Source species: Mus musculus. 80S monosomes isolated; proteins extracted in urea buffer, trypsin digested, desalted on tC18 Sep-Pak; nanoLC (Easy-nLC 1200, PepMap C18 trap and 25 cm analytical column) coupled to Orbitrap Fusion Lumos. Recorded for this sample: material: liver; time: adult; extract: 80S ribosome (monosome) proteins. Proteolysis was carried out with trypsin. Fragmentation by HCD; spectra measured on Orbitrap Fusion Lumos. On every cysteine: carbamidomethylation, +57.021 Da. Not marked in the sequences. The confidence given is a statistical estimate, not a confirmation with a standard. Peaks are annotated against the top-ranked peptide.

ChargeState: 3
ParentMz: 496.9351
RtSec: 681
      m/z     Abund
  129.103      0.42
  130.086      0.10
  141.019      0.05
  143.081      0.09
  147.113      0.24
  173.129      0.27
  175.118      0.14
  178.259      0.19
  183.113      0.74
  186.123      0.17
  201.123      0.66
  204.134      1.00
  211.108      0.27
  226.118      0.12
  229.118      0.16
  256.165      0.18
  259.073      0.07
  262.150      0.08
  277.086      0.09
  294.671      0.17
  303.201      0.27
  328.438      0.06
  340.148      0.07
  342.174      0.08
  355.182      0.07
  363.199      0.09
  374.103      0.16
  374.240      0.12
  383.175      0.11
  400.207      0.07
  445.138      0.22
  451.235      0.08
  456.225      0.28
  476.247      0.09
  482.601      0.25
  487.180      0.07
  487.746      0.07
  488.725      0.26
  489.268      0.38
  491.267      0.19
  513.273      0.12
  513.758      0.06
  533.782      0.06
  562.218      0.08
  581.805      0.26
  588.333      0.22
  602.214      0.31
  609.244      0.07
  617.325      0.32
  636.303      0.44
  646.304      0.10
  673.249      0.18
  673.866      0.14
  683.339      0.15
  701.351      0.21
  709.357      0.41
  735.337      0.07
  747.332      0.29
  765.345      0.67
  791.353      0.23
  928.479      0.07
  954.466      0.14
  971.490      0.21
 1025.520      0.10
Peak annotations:
147.113 → y1
588.333 → y6
294.671 → y6++
363.199 → y7++
1025.520 → y10
513.273 → y10++
581.805 → y11++
617.325 → y12++
673.866 → y13++
143.081 → b1
256.165 → b2
451.235 → b8++
129.103 → y1-H2O
130.086 → y1-NH3
476.247 → y9-NH3++
491.267 → p-NH3+++
Candidate: [+43.0058]-VIAHGKDHPTAATK
Match confidence: 70%
Other contenders: -
Neutral mass: 1487.783 Da